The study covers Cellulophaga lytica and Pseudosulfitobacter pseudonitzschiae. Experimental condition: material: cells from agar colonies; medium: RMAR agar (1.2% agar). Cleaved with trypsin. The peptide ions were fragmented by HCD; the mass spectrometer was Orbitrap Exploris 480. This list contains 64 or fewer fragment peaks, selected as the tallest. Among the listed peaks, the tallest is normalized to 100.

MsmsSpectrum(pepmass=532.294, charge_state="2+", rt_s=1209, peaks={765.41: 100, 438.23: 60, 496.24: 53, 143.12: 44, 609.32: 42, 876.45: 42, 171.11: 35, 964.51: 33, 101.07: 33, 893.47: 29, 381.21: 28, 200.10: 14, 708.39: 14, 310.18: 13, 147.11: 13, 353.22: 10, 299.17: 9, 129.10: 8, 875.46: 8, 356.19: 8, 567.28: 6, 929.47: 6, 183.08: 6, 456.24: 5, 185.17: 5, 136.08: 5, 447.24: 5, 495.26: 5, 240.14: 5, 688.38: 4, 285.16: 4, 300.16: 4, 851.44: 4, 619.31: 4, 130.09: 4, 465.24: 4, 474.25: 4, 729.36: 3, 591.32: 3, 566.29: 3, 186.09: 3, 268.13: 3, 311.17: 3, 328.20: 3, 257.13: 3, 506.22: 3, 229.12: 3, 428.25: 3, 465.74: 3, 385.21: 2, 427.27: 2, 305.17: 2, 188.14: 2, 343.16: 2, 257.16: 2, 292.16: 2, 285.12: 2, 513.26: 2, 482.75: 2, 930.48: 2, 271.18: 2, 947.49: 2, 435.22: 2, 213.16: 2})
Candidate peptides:
  VAQGVIDAYK: firm, 99%
Modifications: none | Elemental formula: C48H78N12O15 | Matched intensity: 87% | Bonds covered: 9 of 9 | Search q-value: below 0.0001 | From protein: Succinate--CoA ligase [ADP-forming] subunit beta (sucC, F0RFX9) | Species: Cellulophaga lytica | Neutral mass: 1062.573 Da
Fragment ions:
147.11	y1
310.18	y2
381.21	y3
496.24	y4
609.32	y5
305.17	y5++
708.39	y6
765.41	y7
893.47	y8
447.24	y8++
964.51	y9
482.75	y9++
171.11	b2
299.17	b3
356.19	b4
129.10	y1-H2O
130.09	y1-NH3
292.16	y2-H2O
591.32	y5-H2O
875.46	y8-H2O
876.45	y8-NH3
947.49	y9-NH3
474.25	y9-NH3++
438.23	b5-NH3
143.12	a2
271.18	a3
328.20	a4
185.17	internal-VI-CO
186.09	internal-QG
200.10	internal-AQ
213.16	internal-VI
229.12	internal-ID
257.13	internal-AQG
285.16	internal-QGV
300.16	internal-IDA
385.21	internal-GVID
101.07	Q immonium
136.08	Y immonium